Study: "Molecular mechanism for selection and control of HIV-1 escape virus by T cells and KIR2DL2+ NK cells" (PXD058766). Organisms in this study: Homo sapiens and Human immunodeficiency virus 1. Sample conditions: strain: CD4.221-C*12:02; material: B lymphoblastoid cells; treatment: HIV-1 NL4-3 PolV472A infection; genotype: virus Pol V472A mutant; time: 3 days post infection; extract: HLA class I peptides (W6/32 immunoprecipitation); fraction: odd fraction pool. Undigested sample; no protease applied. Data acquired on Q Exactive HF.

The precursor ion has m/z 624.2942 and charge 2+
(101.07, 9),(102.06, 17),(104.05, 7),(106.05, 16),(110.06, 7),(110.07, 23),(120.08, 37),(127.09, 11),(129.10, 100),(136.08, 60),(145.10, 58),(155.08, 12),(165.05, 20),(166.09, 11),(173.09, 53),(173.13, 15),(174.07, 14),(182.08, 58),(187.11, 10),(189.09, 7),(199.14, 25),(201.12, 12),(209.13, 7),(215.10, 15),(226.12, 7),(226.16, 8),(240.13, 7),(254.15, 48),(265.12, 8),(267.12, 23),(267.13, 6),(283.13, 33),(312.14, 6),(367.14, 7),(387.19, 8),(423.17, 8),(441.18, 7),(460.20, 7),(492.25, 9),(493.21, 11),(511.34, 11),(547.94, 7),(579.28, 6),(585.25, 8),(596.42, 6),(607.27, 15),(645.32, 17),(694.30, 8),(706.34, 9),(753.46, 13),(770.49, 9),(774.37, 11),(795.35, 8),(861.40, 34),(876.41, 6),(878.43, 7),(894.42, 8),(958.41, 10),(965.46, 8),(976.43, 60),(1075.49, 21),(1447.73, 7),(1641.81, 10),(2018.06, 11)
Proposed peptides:
1. ATVDSEKFSTY (confidence 0.99)
PTMs: none; Monoisotopic mass: 1246.5717 Da; Matched intensity: 57%; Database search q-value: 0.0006; Measured neutral mass: 1246.574 Da
Peaks accounted for:
  136.08 imm Y
  976.43 y8
  182.08 y1
  145.10 a2
  173.09 b2
  254.15 b3-H2O
  120.08 imm F
  861.40 y7
  283.13 y2
  1075.49 y9
  645.32 y5
  102.06 imm E
  173.13 int(TV-CO)
  215.10 int(VD)
  155.08 b2-H2O
  201.12 int(TV)
  774.37 y6
  187.11 int(VD-CO)
  958.41 y8-H2O
  492.25 int(SEKF)
  265.12 y2-H2O
  965.46 b9
  585.25 b6-H2O
  387.19 b4
  460.20 int(DSEK)
  189.09 int(ST)
  878.43 b8